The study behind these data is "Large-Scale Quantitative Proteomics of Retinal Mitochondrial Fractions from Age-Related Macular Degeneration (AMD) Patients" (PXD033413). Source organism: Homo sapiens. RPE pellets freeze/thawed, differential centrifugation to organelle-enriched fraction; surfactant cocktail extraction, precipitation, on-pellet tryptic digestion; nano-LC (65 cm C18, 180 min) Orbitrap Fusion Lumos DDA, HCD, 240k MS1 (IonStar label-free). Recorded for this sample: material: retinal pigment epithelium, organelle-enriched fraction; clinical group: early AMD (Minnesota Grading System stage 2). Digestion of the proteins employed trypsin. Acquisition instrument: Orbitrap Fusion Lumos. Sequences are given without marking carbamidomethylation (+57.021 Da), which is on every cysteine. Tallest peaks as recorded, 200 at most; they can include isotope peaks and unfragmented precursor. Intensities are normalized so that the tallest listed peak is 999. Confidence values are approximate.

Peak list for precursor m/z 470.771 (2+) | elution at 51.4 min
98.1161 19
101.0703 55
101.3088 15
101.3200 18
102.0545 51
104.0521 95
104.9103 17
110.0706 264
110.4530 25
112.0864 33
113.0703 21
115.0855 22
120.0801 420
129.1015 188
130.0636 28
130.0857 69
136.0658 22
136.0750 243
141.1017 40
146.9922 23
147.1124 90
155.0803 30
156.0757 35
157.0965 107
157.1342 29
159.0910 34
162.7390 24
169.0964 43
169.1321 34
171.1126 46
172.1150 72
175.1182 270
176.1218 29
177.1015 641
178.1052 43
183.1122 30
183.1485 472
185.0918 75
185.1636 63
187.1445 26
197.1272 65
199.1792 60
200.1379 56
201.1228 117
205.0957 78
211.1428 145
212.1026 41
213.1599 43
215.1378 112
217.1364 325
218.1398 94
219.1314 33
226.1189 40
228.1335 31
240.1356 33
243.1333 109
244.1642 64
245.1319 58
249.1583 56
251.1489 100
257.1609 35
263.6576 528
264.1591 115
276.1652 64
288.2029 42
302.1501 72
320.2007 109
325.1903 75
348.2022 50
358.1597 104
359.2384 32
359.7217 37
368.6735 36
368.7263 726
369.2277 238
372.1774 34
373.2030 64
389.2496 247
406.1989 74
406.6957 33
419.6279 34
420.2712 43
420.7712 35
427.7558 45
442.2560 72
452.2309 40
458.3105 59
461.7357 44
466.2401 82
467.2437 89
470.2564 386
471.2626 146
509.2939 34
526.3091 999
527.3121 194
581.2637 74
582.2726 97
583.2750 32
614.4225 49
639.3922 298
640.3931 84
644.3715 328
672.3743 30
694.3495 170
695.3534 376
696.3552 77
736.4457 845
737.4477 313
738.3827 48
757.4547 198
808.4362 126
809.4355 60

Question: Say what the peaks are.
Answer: y1 +R at 175.1182, y2 +T at 276.1652, y3 +L at 389.2496, y4 +H at 526.3091, y4(2+) at 263.6576, y5 +I at 639.3922, y5(2+) at 320.2007, y6 +P at 736.4457, y6(2+) at 368.7263, y7(2+) +F at 442.2560, b2 +GF at 205.0957, b3 +P at 302.1501, y6-18(2+) at 359.7217, a2 at 177.1015, int PI-28 at 183.1485, int LT-28 at 187.1445, int LT-18 at 197.1272, int PI at 211.1428, int LT at 215.1378, int IH at 251.1489, int PIH at 348.2022, H immonium at 110.0706, R-17 immonium at 112.0864, F immonium at 120.0801, y1 13C at 176.1218, a2 13C at 178.1052, y4(2+) 13C at 264.1591, y6(2+) 13C at 369.2277, y4 13C at 527.3121, y5 13C at 640.3931, y6 13C at 737.4477

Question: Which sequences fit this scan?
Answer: GFPIHLTR, probability 99%